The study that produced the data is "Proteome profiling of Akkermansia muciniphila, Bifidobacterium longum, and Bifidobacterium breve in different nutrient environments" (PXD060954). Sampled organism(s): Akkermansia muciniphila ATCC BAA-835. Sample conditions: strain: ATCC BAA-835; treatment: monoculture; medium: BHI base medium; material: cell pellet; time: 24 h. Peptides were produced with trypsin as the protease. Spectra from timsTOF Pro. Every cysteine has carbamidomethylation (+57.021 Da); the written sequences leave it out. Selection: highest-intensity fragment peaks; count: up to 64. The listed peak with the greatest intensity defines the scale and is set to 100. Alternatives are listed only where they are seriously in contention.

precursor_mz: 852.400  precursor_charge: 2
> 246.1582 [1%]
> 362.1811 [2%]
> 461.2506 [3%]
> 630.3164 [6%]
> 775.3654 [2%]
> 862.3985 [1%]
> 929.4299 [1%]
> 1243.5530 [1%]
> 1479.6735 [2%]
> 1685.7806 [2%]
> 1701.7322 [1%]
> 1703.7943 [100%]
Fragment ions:
246.1582: y2
362.1811: b3
461.2506: b4
630.3164: y6
775.3654: b7
862.3985: b8
929.4299: y9
1243.5530: y12
1479.6735: y14
1703.7943: p
Ranked matches:
1. (pyro)-QIHVGQESPDPATDAR - fairly high
Modified residues: cyclisation to pyroglutamate on the N-terminus; Chemical formula: C71H110N22O27; Monoisotopic mass: 1702.7911 Da; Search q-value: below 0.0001; Protein's organism: Akkermansia muciniphila; Observed mass: 1702.785 Da